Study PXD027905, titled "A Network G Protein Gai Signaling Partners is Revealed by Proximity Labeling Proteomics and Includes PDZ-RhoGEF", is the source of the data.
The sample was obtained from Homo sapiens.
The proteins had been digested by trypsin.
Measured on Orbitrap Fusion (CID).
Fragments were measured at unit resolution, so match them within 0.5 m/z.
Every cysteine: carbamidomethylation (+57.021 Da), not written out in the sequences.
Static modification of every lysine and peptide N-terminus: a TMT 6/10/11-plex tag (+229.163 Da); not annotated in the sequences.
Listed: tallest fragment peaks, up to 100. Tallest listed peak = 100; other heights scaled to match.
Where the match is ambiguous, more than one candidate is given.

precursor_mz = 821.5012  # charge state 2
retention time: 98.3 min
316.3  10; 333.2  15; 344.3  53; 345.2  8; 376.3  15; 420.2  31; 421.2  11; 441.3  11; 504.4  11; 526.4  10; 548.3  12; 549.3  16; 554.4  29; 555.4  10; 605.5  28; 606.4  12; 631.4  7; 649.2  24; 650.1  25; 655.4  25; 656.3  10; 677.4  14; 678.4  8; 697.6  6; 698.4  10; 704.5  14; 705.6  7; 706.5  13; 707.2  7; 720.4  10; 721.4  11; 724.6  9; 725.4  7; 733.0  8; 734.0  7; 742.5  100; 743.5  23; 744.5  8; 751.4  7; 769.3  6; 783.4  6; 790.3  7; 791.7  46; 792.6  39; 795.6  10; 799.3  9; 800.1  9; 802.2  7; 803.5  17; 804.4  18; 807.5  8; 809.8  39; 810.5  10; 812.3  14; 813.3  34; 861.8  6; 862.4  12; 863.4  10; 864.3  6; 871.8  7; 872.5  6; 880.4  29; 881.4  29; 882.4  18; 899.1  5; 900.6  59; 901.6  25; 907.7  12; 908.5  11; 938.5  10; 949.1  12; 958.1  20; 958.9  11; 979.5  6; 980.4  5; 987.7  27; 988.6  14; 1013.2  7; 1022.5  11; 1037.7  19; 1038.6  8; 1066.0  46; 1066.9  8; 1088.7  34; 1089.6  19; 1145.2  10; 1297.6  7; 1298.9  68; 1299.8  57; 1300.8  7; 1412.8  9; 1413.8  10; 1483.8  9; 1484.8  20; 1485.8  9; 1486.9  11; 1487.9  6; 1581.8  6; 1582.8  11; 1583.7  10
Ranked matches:
1) NPITSPVVTQK 99%
Formula: C68[13C]8H130N16[15N]2O21; Error: +0.7 ppm; Backbone bonds with an ion: 10 of 10; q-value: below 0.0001; Residues the ladder does not order: none
Fragment ions: 742.5 = b5+ | 1298.9 = y10+ | 900.6 = y6+ | 1299.8 = y10+ iso1 | 344.3 = b1+ | 1088.7 = y8+ | 554.4 = b3+ | 605.5 = y3+ | 987.7 = y7+ | 901.6 = y6+ iso1 | 650.1 = y10++ | 655.4 = b4+ | 743.5 = b5+ iso1 | 1037.7 = b8+ | 1089.6 = y8+ iso1 | 803.5 = y5+ | 376.3 = y1+ | 704.5 = y4+ | 988.6 = y7+ iso1 | 606.4 = y3+ iso1 | 441.3 = b2+ | 504.4 = y2+ | 526.4 = a3+ | 316.3 = a1+ | 938.5 = b7+ | 656.3 = b4+ iso1 | 555.4 = b3+ iso1 | 1038.6 = b8+ iso1 | 705.6 = y4+ iso1